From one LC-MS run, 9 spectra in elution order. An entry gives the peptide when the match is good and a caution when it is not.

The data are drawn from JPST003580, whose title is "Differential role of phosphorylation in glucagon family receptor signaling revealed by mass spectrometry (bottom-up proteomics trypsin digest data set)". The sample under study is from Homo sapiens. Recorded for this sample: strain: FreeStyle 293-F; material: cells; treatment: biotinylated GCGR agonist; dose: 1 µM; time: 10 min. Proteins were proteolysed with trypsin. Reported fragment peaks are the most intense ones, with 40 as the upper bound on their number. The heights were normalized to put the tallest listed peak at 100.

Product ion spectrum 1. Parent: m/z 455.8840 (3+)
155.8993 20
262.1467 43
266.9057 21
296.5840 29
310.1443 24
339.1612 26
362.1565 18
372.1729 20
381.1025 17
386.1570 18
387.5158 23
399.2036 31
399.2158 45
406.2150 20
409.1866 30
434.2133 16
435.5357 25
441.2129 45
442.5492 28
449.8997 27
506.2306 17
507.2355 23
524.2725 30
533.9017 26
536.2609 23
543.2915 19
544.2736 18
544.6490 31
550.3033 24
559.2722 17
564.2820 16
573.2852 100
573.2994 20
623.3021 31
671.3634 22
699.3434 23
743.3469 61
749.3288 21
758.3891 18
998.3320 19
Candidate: [Carbamidomethyl]-YGRPPDSHHSR
ID confidence: 0.70
Annotation:
ion	m/z
y(2)	262.1467
int(SHH)	362.1565
b(6)^2+	372.1729
y(3)	399.2158
a(3)	406.2150
y(7)-H2O^2+	409.1866
b(3)	434.2133
y(4)	536.2609
y(10)-H2O^2+	564.2820
y(10)^2+	573.2852
y(5)	623.3021
b(6)	743.3469

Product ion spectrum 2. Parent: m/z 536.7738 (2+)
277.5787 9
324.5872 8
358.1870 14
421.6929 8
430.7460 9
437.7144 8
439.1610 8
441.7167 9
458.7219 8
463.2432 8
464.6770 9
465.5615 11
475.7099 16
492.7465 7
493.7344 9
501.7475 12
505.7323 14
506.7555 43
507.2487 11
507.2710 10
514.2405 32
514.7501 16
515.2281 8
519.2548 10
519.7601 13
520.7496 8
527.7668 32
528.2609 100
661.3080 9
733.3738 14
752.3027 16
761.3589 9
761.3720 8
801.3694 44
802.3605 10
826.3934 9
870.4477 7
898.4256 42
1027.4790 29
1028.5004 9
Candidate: SR[Dimethyl]GGGGGGFHR
ID confidence: 0.40
Annotation:
ion	m/z
precursor-H2O^2+	527.7668
precursor-NH3^2+	528.2609
a(9)	733.3738
b(9)	761.3720
y(9)	801.3694
b(10)	898.4256

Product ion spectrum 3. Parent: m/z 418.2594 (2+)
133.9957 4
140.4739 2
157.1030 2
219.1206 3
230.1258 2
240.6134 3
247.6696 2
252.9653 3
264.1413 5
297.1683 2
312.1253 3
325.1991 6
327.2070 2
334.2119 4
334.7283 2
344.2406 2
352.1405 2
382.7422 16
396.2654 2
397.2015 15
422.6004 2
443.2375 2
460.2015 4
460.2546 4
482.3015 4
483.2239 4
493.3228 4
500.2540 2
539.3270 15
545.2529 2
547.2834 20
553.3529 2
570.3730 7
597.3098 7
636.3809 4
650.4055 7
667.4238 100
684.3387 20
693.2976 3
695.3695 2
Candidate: unassigned

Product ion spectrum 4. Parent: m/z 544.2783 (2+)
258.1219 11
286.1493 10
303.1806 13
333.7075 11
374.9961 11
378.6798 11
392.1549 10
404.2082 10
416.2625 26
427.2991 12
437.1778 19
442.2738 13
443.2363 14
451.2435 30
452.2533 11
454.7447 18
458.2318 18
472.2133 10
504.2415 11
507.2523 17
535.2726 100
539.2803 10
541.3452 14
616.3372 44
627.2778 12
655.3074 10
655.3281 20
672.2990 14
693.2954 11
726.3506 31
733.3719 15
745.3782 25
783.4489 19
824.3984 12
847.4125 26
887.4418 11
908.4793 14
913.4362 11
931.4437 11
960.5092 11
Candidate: unassigned

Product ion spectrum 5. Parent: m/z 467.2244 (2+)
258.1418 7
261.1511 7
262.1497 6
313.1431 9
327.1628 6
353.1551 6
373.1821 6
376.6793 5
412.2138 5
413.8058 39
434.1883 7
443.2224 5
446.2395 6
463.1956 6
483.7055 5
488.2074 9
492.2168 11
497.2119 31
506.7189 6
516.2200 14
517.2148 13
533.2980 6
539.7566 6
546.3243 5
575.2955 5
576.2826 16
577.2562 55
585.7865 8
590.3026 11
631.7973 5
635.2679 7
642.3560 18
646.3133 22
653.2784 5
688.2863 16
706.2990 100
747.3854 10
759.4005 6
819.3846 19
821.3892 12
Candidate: none found

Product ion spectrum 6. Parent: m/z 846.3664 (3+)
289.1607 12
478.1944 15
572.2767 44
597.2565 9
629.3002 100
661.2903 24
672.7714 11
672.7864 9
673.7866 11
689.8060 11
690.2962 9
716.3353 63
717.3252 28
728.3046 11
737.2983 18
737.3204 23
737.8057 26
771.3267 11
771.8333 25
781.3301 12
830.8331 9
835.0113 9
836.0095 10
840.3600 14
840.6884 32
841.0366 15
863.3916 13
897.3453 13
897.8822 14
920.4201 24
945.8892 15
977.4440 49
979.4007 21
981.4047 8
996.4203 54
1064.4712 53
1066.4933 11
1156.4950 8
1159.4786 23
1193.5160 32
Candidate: [Carbamidomethyl]-QDHPSSMGVYGQESGGFSGPGENR
ID confidence: 0.35
Competing matches: QDH[Carbamidomethyl]PSSMGVYGQESGGFSGPGENR (0.20)
Annotation (best match):
ion	m/z
y(2)	289.1607
int(YGQE)	478.1944
y(5)	572.2767
y(12)^2+	597.2565
y(6)	629.3002
y(13)^2+	661.2903
b(12)^2+	672.7864
y(14)^2+	689.8060
y(7)	716.3353
b(13)-H2O^2+	728.3046
b(13)^2+	737.2983
b(13)^2+ 13C	737.8057
y(15)^2+	771.3267
precursor-H2O^3+	840.3600
precursor-NH3^3+	840.6884
y(8)	863.3916
b(8)	897.3453
y(9)	920.4201
b(18)-H2O^2+	945.8892
y(10)	977.4440
b(9)-NH3	979.4007
b(9)	996.4203
y(11)	1064.4712
b(10)	1159.4786
y(12)	1193.5160

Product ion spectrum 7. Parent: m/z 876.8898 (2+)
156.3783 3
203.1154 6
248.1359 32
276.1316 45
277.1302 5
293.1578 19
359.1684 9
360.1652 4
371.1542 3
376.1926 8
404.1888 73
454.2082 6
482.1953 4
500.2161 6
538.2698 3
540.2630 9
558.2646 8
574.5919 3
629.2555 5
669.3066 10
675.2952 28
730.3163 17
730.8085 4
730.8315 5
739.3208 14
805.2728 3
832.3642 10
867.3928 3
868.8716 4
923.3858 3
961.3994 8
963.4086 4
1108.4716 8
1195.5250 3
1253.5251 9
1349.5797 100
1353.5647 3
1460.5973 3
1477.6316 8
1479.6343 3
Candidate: [Carbamidomethyl]-FAQPGSFEYEYAMR
ID confidence: 0.75
Annotation:
ion	m/z
a(2)	248.1359
b(2)	276.1316
y(3)-NH3	360.1652
a(3)	376.1926
b(3)	404.1888
y(4)	540.2630
b(5)	558.2646
y(5)	669.3066
y(11)^2+	675.2952
y(12)-H2O^2+	730.3163
y(12)-NH3^2+	730.8085
y(12)^2+	739.3208
y(6)	832.3642
y(7)	961.3994
y(8)	1108.4716
y(9)	1195.5250
y(11)	1349.5797
y(12)-NH3	1460.5973
y(12)	1477.6316

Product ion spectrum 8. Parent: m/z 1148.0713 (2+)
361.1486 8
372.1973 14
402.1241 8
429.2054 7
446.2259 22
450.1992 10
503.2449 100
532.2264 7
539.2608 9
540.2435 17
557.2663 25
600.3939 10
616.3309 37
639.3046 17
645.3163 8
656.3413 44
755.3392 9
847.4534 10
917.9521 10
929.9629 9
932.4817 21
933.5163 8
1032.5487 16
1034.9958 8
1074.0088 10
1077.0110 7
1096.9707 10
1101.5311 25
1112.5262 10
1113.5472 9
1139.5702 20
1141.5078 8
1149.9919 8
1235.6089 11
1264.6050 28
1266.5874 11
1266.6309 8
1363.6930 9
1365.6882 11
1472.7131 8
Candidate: [Carbamidomethyl]-GSVAGGAVYLVYDQELLGPSDK
ID confidence: 0.35
Annotation:
ion	m/z
b(5)	429.2054
y(4)	446.2259
y(5)	503.2449
b(7)-H2O	539.2608
b(7)	557.2663
y(6)	616.3309
b(8)	656.3413
b(10)	932.4817
y(10)	1101.5311
precursor-NH3^2+	1139.5702
y(11)	1264.6050
y(12)	1363.6930

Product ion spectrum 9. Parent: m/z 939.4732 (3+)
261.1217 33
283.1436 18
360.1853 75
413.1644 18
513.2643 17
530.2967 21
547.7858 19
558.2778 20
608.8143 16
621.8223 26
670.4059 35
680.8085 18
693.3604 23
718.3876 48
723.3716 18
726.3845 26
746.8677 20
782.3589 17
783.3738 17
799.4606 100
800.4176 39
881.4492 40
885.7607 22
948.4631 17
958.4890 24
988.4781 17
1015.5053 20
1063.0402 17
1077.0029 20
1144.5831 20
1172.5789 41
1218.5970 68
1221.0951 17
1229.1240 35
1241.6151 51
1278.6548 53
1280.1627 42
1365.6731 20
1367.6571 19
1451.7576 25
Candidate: KLDVTIEPSEEPLFPADELYGIVGAN
ID confidence: 0.90
Chemical formula: C128H198N28O43; Protein match: Methylcrotonoyl-CoA carboxylase beta chain, mitochondrial (MCCC2, Q9HCC0); Organism: Homo sapiens; Specificity: one end was not made by the enzyme
Annotation:
ion	m/z
y(3)	261.1217
y(4)	360.1853
int(PADE)	413.1644
y(6)-NH3	513.2643
y(6)	530.2967
b(10)-H2O^2+	547.7858
b(6)	670.4059
y(7)	693.3604
b(13)^2+	726.3845
b(7)	799.4606
b(21)^2+	1172.5789
y(12)	1218.5970
b(22)^2+	1229.1240
b(11)	1241.6151
b(23)^2+	1278.6548
y(13)	1365.6731
b(13)	1451.7576